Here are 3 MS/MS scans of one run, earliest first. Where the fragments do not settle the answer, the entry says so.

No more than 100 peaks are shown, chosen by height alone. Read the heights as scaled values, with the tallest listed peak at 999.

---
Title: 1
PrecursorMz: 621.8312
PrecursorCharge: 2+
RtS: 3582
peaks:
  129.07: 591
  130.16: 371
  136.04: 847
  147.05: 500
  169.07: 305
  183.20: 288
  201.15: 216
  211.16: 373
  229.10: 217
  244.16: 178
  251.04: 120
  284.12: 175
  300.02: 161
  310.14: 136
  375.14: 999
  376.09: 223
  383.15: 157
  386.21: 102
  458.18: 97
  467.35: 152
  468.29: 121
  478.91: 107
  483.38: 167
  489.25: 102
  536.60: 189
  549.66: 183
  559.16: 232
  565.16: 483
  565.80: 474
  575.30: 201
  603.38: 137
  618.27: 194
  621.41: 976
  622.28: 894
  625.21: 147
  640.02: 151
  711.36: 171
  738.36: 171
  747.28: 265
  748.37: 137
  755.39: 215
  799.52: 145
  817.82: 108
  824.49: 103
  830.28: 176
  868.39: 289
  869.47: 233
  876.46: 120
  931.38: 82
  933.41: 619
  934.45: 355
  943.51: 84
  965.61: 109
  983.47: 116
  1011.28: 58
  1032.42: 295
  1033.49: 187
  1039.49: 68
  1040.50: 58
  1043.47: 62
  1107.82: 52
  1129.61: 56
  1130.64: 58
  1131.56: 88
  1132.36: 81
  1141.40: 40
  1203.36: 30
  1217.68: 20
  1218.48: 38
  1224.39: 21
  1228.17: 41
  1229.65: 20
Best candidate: LPVWEKDPMK (prob. 99%)
Mods: none; Formula: C58H91N13O15S; Precursor neutral mass: 1241.648 Da
Fragment assignments: 147.05: y1 +K; 375.14: y3 +PM; 618.27: y5 +KD; 747.28: y6 +E; 933.41: y7 +W; 467.35: y7 2+; 1032.42: y8 +V; 1129.61: y9 +P; 565.16: y9 2+; 211.16: b2 +LP; 310.14: b3 +V; 625.21: b5 +WE; 868.39: b7 +KD; 483.38: b8 2+ +P; 129.07: y1-H2O; 183.20: a2; 376.09: y3 M+1; 748.37: y6 M+1; 934.45: y7 M+1; 1033.49: y8 M+1

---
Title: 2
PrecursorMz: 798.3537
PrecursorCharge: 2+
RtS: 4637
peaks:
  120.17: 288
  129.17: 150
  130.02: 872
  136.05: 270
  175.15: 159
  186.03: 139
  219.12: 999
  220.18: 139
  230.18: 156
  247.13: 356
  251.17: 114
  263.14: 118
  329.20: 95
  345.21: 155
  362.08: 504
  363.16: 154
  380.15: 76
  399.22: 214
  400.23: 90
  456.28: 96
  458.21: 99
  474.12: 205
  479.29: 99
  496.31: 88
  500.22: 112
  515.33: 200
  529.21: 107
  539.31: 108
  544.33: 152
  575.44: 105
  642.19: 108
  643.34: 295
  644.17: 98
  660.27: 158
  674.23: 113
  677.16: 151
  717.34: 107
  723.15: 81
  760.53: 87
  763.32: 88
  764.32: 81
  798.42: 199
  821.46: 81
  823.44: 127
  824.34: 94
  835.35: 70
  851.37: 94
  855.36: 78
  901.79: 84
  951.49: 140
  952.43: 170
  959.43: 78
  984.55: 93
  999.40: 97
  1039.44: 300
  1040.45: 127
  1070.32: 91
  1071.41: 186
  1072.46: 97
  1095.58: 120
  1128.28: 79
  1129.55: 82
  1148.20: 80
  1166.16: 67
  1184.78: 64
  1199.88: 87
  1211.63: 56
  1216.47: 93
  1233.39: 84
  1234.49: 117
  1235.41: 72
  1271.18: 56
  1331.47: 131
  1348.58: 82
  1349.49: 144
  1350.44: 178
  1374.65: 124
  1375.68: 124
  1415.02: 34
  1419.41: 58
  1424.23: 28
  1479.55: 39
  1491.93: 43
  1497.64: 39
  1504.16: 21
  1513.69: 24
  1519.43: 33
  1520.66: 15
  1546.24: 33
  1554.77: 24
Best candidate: no reliable match
Precursor neutral mass: 1594.693 Da

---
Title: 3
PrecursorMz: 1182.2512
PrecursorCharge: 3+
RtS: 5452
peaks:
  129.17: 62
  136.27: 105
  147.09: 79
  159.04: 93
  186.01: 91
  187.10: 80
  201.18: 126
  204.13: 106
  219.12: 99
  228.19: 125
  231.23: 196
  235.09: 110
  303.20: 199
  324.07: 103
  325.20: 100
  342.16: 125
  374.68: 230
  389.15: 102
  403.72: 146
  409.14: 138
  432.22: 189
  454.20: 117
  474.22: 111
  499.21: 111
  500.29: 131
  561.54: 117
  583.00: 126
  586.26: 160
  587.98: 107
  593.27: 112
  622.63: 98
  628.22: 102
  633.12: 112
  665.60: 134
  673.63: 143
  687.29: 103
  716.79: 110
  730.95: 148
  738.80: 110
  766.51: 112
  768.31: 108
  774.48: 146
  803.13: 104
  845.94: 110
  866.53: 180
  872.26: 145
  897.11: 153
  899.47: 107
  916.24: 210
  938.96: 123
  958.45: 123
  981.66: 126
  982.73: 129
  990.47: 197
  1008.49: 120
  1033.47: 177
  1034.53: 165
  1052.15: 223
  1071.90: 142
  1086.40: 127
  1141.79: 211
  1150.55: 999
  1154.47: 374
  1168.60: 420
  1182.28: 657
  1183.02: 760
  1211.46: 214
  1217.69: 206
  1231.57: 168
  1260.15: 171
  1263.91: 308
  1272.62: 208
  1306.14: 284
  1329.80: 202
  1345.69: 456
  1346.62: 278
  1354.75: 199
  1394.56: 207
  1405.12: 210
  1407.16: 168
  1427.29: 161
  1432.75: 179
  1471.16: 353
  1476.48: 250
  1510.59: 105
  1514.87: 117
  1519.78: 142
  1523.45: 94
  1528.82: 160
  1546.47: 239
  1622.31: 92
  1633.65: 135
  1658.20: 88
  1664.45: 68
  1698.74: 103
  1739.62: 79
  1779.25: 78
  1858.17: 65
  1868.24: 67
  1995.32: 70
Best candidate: MSSQGISQIAVVMGSCTAGGAYVPAM[+15.9949]ADESIIVRK with an M+1 precursor (prob. 85%)
Mods: oxidation on M26; Formula: C149H251N41O50S4; Precursor neutral mass: 3543.732 Da (M+1 peak)
Fragment assignments: 147.09: y1 +K; 303.20: y2 +R; 628.22: y5 +IIV; 1345.69: y12; 673.63: y12 2+; 897.11: y17 2+; 1427.29: y28 2+; 1471.16: y29 2+ +S; 219.12: b2 +MS; 129.17: y1-H2O; 1231.57: y11-NH3; 474.22: b5-NH3; 586.26: b6-H2O; 136.27: imm. Y; 1346.62: y12 M+1

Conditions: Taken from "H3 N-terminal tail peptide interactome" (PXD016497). Taxon: Xenopus laevis. Recorded for this sample: material: egg extract; extract: biotinylated H3.3 N-terminal tail peptide pull-down, streptavidin beads. Cleaved with trypsin. Fragmentation was carried out by HCD, with Orbitrap Fusion as the instrument. Expect fragment mass errors of up to 0.5 m/z.